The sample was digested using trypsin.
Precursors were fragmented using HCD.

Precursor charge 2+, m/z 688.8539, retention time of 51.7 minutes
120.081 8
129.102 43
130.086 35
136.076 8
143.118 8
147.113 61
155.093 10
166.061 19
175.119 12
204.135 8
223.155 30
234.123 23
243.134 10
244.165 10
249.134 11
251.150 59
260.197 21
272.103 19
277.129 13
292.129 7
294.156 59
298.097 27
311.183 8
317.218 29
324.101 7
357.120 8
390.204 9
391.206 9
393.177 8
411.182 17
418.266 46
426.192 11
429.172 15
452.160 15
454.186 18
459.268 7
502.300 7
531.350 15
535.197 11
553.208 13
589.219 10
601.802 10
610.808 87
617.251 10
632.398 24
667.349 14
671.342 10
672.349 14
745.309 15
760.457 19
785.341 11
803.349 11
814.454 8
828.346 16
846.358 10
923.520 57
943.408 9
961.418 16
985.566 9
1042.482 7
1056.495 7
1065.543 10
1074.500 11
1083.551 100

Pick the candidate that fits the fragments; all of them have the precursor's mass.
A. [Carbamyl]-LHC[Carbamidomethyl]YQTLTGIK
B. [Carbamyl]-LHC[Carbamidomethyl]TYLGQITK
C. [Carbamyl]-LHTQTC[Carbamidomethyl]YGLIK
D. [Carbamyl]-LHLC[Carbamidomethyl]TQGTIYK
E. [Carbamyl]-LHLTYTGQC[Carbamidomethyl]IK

Answer: A
Counting the matched b and y ions gives 15 for A, 6 for B, 5 for C, 4 for D and 6 for E.

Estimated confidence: very strong
Fragment annotation: 129.102 (a1), 130.086 (y1-NH3), 136.076 (imm Y), 147.113 (y1), 260.197 (y2), 292.129 (internal-YQ), 294.156 (b2), 298.097 (internal-HC[Carbamidomethyl]), 317.218 (y3), 324.101 (internal-C[Carbamidomethyl]Y), 393.177 (internal-YQT), 418.266 (y4), 426.192 (a3), 452.160 (internal-C[Carbamidomethyl]YQ), 454.186 (b3), 531.350 (y5), 553.208 (internal-C[Carbamidomethyl]YQT), 589.219 (internal-HC[Carbamidomethyl]YQ), 601.802 (y10-H2O 2+), 610.808 (y10 2+), 617.251 (b4), 632.398 (y6), 745.309 (b5), 760.457 (y7), 828.346 (b6-H2O), 846.358 (b6), 923.520 (y8), 1042.482 (b8-H2O), 1065.543 (y9-H2O), 1083.551 (y9)